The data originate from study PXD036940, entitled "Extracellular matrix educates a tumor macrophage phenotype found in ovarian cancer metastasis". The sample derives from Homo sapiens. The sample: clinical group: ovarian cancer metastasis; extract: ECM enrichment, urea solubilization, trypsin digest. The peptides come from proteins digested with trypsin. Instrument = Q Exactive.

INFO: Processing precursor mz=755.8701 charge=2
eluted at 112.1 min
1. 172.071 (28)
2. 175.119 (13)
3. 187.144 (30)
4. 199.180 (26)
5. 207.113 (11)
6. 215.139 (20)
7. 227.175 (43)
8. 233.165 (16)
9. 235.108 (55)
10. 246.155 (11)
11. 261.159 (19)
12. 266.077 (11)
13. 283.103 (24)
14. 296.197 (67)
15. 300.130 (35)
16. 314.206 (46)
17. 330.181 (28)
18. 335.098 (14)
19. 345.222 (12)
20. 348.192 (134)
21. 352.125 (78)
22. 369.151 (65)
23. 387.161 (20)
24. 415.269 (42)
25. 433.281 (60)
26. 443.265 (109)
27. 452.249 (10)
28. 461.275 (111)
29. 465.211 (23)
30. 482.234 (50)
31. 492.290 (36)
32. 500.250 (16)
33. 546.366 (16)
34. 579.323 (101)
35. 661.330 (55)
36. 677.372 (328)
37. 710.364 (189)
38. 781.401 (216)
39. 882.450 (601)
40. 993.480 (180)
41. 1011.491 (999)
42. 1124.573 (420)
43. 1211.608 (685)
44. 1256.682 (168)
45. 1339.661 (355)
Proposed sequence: (+43.01)-QQSLETAMSFVAR 85%
Modifications: carbamylation on the N-terminus
Chemical formula: C63H103N19O22S
Bonds covered: 12 of 12
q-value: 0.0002
Source protein: Collagen alpha-3(VI) chain (COL6A3, P12111)
Residues: 2484-2496
Protein's organism: Homo sapiens
Peak annotations: y1 175.119, y2 246.155, y3 345.222, y4 492.290, y5 579.323, y6 710.364, y7 781.401, y8 882.450, y9 1011.491, y10 1124.573, y11 1211.608, y12 1339.661, b1 172.071, b2 300.130, b3 387.161, b4 500.250, y9-H2O 993.480, y12-H2O++ 661.330, b2-NH3 283.103, b3-H2O 369.151, b4-H2O 482.234, internal-SF-CO 207.113, internal-SF 235.108